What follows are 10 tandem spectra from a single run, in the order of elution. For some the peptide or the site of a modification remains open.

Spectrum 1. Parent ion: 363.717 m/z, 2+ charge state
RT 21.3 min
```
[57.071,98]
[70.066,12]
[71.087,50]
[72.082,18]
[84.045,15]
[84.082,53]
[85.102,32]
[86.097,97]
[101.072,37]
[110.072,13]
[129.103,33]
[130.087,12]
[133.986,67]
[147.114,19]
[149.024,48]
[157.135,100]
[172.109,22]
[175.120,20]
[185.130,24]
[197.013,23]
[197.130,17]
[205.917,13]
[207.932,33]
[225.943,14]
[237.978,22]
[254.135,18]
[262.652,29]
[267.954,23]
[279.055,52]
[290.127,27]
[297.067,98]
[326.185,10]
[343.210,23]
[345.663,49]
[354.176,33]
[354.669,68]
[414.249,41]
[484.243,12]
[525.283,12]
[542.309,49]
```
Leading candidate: ALQAPAR
Probability correct: 70%
Not ruled out: something else (30%)
Fragment matches:
175.12 y1
343.21 y3
414.25 y4
542.31 y5
185.13 b2
326.19 y3-17
525.28 y5-17
157.14 a2
70.07 immonium P
84.05 immonium Q-17
86.10 immonium L/I
101.07 immonium Q

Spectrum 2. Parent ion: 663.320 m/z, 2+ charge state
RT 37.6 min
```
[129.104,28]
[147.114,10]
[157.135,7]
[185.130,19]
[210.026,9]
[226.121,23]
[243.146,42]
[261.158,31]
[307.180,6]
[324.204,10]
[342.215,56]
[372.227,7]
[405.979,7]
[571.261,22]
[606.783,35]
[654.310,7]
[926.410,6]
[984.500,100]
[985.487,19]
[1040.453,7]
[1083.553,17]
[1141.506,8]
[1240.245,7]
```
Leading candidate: unknown

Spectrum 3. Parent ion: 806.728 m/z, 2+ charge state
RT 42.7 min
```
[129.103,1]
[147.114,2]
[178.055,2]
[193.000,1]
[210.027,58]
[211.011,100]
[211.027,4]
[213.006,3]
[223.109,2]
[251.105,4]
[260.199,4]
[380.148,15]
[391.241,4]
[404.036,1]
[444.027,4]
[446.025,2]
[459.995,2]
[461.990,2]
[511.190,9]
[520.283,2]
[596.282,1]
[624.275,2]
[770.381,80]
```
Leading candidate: unidentified

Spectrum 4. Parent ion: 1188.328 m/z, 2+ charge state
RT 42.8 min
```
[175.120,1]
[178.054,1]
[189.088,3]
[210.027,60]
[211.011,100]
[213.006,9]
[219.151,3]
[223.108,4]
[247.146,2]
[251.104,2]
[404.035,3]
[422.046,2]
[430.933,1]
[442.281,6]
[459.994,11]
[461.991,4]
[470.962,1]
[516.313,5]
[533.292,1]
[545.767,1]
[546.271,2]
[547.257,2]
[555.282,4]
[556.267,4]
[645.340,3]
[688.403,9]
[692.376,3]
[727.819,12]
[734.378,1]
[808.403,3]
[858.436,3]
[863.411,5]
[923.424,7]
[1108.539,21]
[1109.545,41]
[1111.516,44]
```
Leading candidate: unassigned

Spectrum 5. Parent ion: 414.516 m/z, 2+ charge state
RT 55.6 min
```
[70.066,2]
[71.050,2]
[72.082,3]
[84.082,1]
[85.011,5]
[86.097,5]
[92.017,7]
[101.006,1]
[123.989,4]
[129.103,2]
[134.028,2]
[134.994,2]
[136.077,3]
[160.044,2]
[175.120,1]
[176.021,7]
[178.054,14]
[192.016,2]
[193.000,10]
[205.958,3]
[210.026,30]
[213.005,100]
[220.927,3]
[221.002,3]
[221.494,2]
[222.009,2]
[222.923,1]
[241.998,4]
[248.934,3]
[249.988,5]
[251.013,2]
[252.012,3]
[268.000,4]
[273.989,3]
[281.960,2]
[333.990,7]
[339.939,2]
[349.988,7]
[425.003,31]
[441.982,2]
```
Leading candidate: no confident match

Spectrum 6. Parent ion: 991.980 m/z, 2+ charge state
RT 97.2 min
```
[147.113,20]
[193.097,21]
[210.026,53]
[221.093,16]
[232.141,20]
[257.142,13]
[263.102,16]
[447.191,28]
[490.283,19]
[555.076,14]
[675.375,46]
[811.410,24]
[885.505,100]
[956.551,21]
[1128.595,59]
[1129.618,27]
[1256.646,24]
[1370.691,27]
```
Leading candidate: no reliable match

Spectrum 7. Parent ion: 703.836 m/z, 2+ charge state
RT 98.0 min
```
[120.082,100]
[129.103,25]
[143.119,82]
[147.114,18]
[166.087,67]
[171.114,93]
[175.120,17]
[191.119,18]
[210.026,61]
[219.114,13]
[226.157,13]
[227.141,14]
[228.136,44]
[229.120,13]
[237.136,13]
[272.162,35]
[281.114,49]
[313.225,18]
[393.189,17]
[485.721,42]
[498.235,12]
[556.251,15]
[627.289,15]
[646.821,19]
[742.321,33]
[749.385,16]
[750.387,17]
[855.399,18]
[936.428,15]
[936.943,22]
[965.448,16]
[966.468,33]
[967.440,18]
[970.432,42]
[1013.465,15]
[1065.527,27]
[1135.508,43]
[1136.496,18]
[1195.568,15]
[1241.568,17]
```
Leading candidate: GLTPASHYADLDF
Probability correct: 50%
Not ruled out: something else (50%)
Fragment matches:
166.09 y1
281.11 y2
1135.51 y10
171.11 b2
272.16 b3
1013.47 b10
1241.57 b12
498.24 b10-18^2
143.12 a2
229.12 internal DL
393.19 internal PASH
556.25 internal PASHY
627.29 internal PASHYA
120.08 immonium F

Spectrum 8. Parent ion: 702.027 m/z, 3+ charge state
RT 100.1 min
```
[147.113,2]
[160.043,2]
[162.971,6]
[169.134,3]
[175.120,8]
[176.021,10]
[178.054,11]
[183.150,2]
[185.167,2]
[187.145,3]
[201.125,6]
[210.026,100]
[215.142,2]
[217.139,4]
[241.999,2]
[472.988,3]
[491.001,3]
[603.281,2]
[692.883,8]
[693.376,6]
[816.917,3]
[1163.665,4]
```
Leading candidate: unassigned

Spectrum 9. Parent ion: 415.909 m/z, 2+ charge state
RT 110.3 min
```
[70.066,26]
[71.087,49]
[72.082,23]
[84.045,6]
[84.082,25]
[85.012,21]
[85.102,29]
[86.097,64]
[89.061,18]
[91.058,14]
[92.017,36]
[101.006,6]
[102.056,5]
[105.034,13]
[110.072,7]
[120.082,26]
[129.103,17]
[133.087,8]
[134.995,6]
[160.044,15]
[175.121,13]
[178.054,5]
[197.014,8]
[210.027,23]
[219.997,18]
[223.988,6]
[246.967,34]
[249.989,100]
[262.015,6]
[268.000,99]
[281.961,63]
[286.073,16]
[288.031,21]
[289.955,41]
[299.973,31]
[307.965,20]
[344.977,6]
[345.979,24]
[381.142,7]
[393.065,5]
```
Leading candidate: no reliable match

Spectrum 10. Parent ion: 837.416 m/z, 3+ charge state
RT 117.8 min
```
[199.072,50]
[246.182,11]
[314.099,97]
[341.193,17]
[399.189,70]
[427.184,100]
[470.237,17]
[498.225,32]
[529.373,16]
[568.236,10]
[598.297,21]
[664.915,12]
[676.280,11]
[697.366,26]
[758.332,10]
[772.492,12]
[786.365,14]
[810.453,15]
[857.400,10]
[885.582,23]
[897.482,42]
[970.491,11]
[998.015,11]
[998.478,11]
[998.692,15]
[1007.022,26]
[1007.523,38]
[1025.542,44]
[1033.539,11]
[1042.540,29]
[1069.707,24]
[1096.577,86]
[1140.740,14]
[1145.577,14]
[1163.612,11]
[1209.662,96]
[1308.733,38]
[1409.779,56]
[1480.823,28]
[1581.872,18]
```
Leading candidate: unassigned
Seems to contain ions of: DTESTAAILKDIGLVK, 2+, precursor 837.47. Ions: y2 246.18, y5 529.37, b7 676.28, y7 772.49, y8 885.58, y11 1140.74

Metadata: The protein sample was treated with trypsin for digestion. Data acquired on Q Exactive.